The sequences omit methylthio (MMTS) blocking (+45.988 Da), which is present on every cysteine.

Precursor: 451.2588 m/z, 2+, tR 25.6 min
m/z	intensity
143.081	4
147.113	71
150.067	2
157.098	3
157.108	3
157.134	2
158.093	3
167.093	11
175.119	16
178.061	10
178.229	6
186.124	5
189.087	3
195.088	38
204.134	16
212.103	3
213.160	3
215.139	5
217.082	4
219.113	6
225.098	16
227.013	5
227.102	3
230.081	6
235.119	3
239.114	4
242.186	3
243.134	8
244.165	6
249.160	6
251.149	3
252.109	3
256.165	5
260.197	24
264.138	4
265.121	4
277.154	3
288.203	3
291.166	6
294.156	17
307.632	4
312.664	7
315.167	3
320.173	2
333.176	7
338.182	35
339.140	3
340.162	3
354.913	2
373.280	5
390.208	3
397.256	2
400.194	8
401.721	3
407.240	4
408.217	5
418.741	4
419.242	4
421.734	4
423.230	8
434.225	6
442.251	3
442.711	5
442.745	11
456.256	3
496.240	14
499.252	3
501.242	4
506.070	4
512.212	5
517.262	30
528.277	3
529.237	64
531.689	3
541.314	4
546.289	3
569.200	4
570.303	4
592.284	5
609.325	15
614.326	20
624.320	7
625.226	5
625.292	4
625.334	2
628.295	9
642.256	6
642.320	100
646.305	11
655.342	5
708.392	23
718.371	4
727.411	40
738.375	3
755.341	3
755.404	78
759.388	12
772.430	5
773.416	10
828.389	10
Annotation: 147.113: y1; 215.139: int. EL-CO; 242.186: y2-H2O; 243.134: int. EL; 260.197: y2; 265.121: b4^2; 373.280: y3; 400.194: b3; 442.251: p-H2O^2; 442.745: p-NH3^2; 501.242: a4; 512.212: b4-NH3; 529.237: b4; 614.326: a5; 625.292: b5-NH3; 642.320: b5; 727.411: a6; 738.375: b6-NH3; 755.404: b6
Hits:
#1 RNEELLK - 0.70
Precursor neutral mass: 900.503 Da

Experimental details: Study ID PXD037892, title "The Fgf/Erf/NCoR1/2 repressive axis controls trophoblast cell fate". In terms of species, the sample is from Mus musculus. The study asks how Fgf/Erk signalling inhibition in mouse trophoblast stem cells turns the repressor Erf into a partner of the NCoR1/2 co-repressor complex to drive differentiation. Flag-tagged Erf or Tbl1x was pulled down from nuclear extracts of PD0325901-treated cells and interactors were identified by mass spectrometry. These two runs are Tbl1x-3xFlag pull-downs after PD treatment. The protein sample was treated with trypsin for digestion. Note that fragmentation was by HCD.